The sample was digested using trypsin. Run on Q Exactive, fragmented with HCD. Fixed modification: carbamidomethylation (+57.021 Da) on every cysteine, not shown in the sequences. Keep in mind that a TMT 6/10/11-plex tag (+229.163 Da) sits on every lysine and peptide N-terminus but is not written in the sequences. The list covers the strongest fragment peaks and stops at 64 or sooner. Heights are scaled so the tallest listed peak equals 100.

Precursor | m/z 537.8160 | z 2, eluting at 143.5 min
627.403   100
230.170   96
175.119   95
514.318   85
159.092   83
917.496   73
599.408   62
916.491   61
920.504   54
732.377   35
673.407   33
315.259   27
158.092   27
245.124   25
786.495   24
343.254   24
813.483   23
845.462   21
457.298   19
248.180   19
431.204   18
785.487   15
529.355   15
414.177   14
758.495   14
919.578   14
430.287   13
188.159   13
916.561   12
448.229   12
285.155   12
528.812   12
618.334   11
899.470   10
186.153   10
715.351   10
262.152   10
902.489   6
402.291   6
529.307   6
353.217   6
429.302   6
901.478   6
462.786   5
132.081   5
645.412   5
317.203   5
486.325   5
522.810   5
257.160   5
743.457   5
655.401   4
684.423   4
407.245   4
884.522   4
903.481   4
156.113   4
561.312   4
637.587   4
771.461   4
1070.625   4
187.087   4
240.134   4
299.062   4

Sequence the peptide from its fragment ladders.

The precursor appears at m/z 537.8160 with charge 2+; its neutral mass is 1073.617 Da.

y series, read from the C-terminus, starting from water plus a proton (19.018):
y1 175.119: +156.101 = R
y2 262.152: +87.033 = S
y3 448.229: +186.077 = W
y4 561.312: +113.083 = L/I
y5 618.334: +57.022 = G
y6 732.377: +114.043 = N
MH+ exceeds the last y ion by 342.25, corresponding to L/I with the terminal +229.16

The b series is read from the N-terminus and starts from a proton (1.007):
b1 343.254: +342.247 = L/I with the terminal +229.16
b2 457.298: +114.044 = N
b3 514.318: +57.020 = G
b4 627.403: +113.085 = L/I
b5 813.483: +186.080 = W
Final b -> MH+ less water: 243.13 = a gap, perhaps R + S

The matching peptide is LNGLWSR; 1073.618 Da is its calculated mass. The ladders do not distinguish L from I.

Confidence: high
Annotation: y1-NH3 158.092, Imm-W 159.092, y1 175.119, whole tag 230.170, y2-NH3 245.124, y2 262.152, NGL internal 285.155, a1 315.259, b1 343.254, a2 429.302, y3-NH3 431.204, y3 448.229, b2 457.298, a3 486.325, b3 514.318, prec-H2O 2+ 528.812, prec-NH3 2+ 529.307, y4 561.312, a4 599.408, y5 618.334, b4 627.403, y6-NH3 715.351, y6 732.377, a5 785.487, b5 813.483